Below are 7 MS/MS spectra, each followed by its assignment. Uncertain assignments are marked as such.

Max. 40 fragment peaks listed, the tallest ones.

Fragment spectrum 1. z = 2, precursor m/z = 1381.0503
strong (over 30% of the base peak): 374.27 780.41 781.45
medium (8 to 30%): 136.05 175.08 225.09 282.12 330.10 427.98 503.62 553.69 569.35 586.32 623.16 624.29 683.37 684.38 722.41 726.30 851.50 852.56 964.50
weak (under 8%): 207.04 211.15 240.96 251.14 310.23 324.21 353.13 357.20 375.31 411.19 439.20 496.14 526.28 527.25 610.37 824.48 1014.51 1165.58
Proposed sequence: none found
Precursor neutral mass: 2760.086 Da

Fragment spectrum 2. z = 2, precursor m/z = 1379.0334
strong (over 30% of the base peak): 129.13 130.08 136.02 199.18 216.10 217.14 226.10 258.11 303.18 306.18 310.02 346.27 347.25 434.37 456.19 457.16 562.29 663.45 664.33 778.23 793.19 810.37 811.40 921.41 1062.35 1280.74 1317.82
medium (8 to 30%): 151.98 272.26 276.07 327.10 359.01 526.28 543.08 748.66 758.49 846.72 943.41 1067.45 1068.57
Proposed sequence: no confident match
Precursor neutral mass: 2756.052 Da

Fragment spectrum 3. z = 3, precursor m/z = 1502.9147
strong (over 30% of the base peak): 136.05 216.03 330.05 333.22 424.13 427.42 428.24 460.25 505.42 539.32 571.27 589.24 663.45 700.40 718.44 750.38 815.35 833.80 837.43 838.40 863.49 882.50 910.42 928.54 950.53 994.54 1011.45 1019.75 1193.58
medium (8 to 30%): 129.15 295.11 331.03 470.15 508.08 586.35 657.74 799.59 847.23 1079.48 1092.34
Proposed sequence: not identified
Precursor neutral mass: 4505.722 Da

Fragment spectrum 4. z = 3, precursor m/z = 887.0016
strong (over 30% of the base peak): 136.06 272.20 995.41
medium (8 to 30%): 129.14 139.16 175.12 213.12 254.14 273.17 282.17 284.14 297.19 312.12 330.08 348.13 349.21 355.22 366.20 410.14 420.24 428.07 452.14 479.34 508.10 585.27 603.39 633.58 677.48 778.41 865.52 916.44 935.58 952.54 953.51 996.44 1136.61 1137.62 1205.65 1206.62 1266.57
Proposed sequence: unassigned
Precursor neutral mass: 2657.983 Da

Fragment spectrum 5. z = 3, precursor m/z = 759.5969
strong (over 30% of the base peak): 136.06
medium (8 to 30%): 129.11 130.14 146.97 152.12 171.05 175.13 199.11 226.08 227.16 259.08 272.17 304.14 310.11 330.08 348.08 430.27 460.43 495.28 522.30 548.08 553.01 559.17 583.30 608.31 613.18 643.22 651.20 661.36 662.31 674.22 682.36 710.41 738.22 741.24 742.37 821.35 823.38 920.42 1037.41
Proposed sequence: ES(ph)EENETDKSEFDEGS(ph)ER
Certainty: strong
Other contenders: ESEENET(ph)DKSEFDEGS(ph)ER (very weak)
Formula: C83H127N23O48P2 | Monoisotopic mass: 2275.7679 Da | Protein: 17S U2 SnRNP complex component HTATSF1 (Htatsf1, Q8BGC0) | Precursor neutral mass: 2275.769 Da
Fragment assignments, assuming the first: 175.13 [y1 +R], 304.14 [y2 +E], 430.27 [y4-H3PO4], 674.22 [y6-H3PO4], 821.35 [y7-H3PO4], 1037.41 [y9-H3PO4], 583.30 [y10-H3PO4++], 199.11 [b2-H3PO4], 651.20 [b5-H2O], 460.43 [y11+++ or y7++], 559.17 [y5-H3PO4 or y9-H2O++]

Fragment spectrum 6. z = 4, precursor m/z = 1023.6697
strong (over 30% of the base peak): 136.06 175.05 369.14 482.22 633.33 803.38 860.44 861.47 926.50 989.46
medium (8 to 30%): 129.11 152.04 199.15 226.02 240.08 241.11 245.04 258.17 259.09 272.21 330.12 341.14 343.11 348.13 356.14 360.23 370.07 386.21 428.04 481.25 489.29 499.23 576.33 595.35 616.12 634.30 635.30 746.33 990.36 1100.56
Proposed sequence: none found
Precursor neutral mass: 4090.650 Da

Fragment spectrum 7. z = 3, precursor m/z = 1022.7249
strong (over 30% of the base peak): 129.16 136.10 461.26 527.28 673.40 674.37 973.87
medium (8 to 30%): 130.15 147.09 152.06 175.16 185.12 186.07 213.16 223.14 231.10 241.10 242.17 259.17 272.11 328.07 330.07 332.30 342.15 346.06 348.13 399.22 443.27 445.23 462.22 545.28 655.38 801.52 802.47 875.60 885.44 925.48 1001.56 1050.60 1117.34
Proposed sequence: no reliable match
Precursor neutral mass: 3065.153 Da

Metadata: The sample was prepared from Mus musculus. Spectrometer: Orbitrap Fusion Lumos. The fragment scans are low resolution (about ±0.5 m/z).